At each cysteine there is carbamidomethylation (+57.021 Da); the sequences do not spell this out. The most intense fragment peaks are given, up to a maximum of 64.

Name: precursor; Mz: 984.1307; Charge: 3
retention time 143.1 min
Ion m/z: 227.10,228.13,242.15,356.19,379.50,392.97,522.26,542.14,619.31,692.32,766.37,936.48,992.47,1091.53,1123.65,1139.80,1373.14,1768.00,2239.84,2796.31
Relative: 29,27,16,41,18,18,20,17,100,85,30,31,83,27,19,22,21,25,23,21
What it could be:
1. NIQVDESNCMAWQGIIVPEFPPYDK 90%
Formula: C132H196N32O41S2
Theoretical neutral mass: 2949.3677 Da
Backbone bonds with an ion: 7 of 24
Assignments: {"int(PE)": 227.10, "b2": 228.13, "int(IQ)": 242.15, "b3": 356.19, "y4": 522.26, "y5": 619.31, "y6": 766.37, "y8": 992.47, "y9": 1091.53}

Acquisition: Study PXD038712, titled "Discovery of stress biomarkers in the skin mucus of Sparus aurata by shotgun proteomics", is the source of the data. Sample origin: Sparus aurata. Digest: trypsin. Run on Q Exactive.